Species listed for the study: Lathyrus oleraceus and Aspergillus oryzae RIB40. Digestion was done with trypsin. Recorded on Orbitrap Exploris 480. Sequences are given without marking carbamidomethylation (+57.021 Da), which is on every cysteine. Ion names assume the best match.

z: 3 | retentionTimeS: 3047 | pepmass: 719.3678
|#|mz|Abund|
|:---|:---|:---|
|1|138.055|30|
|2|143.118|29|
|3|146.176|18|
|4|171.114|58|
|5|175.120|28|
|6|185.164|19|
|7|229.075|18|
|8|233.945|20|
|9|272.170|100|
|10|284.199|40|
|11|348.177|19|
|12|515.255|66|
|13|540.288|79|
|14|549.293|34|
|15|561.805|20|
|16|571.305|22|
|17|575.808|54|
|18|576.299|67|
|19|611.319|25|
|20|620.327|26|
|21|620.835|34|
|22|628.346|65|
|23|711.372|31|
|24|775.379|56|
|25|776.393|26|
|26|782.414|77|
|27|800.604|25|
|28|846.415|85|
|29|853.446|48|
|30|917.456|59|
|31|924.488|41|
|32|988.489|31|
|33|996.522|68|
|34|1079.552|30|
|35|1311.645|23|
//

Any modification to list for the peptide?
Yes, it bears oxidation on M17.

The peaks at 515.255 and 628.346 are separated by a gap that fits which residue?
A gap of 113.091 fits leucine or isoleucine (L/I), residue mass 113.084.

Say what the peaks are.
175.12: y1 +R, 272.17: y2 +P, 515.26: y4 +NE, 628.35: y5 +L, 775.38: y6 +M(ox), 846.42: y7 +A, 917.46: y8 +A, 988.49: y9 +A, 171.11: b2 +VA, 284.20: b3 +I, 996.52: b11, 549.29: b12 2+ +T, 620.33: b14 2+ +AA, 611.32: y5-NH3, 782.41: y7-CH4SO, 924.49: y9-CH4SO, 1079.55: b12-H2O, 540.29: b12-H2O 2+, 575.81: b13-H2O 2+, 143.12: a2

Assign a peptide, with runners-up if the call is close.
1. VAIVGHSFGGATAAAAM(ox)LNEPR | confident, 99%

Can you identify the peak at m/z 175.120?
For m/z 175.120, the assignment is y1: the last residue (R), charge 1+.

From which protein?
1-alkyl-2-acetylglycerophosphocholine esterase (AO090012000372, Q2UD03, Aspergillus oryzae), residues 234 to 255.